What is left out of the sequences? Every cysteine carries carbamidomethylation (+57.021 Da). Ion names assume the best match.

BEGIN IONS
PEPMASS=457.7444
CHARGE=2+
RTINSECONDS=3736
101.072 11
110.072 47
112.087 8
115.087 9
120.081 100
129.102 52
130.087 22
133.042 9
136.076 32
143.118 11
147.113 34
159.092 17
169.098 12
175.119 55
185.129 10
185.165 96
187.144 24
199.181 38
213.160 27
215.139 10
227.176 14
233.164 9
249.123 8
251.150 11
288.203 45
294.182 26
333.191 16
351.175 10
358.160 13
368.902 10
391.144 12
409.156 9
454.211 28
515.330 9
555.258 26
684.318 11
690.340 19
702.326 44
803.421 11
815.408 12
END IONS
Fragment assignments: 147.113 [y1 +K] | 294.182 [y2 +F] | 454.211 [y3 +C] | 555.258 [y4 +T] | 702.326 [y5 +F] | 815.408 [y6 +L] | 213.160 [b2 +VL] | 129.102 [y1-H2O] | 130.087 [y1-NH3] | 684.318 [y5-H2O] | 185.165 [a2] | 249.123 [internal FT] | 391.144 [internal FTC-H2O] | 409.156 [internal FTC] | 120.081 [F immonium] | 133.042 [C(cam) immonium]
Ranking:
- VLFTCFK: 99%
Modified residues: only the fixed ones
Elemental formula: C44H67N9O10S
Calculated monoisotopic mass: 913.4732 Da
Error: +1.2 ppm
Residues whose order the peaks leave open: none

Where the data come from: The sample under study is from Homo sapiens. Sample conditions: strain: VCaP; material: prostate cancer cell line. Cleavage enzyme: trypsin. Acquisition: HCD on Q Exactive Plus.